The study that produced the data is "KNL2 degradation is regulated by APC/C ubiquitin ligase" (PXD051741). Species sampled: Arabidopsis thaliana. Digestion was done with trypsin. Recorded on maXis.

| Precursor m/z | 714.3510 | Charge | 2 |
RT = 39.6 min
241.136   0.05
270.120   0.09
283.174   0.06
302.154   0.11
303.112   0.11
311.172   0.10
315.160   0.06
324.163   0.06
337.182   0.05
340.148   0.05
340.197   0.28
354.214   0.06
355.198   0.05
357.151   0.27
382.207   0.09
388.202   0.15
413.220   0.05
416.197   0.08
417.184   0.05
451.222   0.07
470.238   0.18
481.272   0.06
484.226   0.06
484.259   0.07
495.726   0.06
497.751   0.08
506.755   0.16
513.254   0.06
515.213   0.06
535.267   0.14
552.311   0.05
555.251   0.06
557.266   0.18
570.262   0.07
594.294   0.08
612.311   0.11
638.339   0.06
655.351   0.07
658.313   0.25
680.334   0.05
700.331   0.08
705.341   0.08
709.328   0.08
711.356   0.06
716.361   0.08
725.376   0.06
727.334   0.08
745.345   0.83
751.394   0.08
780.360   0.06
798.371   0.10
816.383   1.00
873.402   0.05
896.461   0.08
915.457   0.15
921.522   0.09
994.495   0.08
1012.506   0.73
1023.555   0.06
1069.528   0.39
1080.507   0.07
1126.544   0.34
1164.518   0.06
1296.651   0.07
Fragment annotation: {"270.120": "y3", "357.151": "y4", "470.238": "y5", "557.266": "y6", "658.313": "y7", "745.345": "y8", "816.383": "y9", "915.457": "y10", "1012.506": "y11", "506.755": "y11++", "1069.528": "y12", "535.267": "y12++", "1126.544": "y13", "1296.651": "y15", "302.154": "b3", "416.197": "b5", "513.254": "b6", "612.311": "b7", "727.334": "y8-H2O", "798.371": "y9-H2O", "994.495": "y11-H2O", "497.751": "y11-H2O++", "388.202": "a5", "705.341": "prec-H2O++", "311.172": "internal GGPV", "355.198": "internal PVAS"}
Potential peptides:
1. MGLGGPVASTSLSGGH - 99%
Modified residues: none; Molecular formula: C59H98N18O21S; Precursor mass error: -0.0 ppm; Intensity explained: 69%; Cleavages seen: 12 of 15; Neutral mass: 1426.687 Da; Residues whose order the peaks leave open: G2-L3, G14-H16